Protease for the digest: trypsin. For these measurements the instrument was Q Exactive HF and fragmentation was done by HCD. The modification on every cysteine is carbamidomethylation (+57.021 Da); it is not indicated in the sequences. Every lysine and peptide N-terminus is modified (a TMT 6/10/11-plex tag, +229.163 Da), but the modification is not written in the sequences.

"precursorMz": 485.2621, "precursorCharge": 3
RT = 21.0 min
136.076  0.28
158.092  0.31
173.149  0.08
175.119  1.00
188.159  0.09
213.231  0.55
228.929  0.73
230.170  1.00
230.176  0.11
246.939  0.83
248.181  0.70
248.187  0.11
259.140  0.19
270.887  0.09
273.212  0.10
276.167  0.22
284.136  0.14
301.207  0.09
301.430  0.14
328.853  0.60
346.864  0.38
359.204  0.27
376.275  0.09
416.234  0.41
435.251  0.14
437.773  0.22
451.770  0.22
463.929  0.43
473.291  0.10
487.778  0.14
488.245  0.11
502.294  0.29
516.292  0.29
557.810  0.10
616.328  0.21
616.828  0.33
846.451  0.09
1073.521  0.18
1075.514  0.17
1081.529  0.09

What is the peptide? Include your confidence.
ADKEEM[Oxidation]TR
Conf.: 99%
Close rivals: nothing close

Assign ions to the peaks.
whole tag = 230.170, y1 = 175.119, parent-CH4SO^3+ = 463.929, b2 = 416.234, y1-NH3 = 158.092, b5^2+ = 516.292, y3-CH4SO = 359.204, y2 = 276.167, b4^2+ = 451.770, y2-NH3 = 259.140, y4-CH4SO = 488.245, a1 = 273.212, b1 = 301.207

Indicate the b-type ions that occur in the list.
b1, b2, b4 and b5.